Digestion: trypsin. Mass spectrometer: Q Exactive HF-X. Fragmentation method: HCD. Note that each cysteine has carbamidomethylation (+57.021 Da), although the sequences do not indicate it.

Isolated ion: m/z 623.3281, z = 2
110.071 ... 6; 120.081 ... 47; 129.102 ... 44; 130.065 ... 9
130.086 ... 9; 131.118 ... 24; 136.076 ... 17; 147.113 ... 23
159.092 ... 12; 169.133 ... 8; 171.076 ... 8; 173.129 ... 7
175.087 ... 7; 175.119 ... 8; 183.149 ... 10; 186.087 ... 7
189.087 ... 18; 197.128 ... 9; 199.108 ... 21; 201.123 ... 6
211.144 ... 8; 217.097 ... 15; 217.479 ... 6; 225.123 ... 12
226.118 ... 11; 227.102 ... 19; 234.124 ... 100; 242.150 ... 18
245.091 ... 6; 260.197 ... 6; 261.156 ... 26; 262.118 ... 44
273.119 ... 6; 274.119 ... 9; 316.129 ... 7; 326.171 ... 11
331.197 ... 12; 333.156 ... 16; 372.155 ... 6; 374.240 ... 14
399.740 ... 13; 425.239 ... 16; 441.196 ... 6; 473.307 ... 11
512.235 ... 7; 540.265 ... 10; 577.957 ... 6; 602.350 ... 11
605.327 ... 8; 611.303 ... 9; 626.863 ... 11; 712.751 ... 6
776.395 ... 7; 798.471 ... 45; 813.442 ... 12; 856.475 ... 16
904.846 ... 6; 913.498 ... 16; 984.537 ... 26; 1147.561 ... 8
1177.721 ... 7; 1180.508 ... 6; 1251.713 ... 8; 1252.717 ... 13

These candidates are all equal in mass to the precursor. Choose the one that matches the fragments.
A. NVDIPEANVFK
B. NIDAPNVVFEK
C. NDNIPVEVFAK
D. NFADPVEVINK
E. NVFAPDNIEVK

Select D (NFADPVEVINK).

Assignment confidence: 99%
Fragment matches: 120.081 (immonium F), 129.102 (y1-18), 130.086 (y1-17), 147.113 (y1), 169.133 (int PV-28), 197.128 (int PV), 234.124 (a2), 245.091 (b2-17), 261.156 (y2), 262.118 (b2), 316.129 (b3-17), 326.171 (int PVE), 333.156 (b3), 374.240 (y3), 399.740 (y7^2+), 425.239 (int PVEV), 441.196 (int DPVE), 473.307 (y4), 602.350 (y5), 798.471 (y7), 913.498 (y8), 984.537 (y9)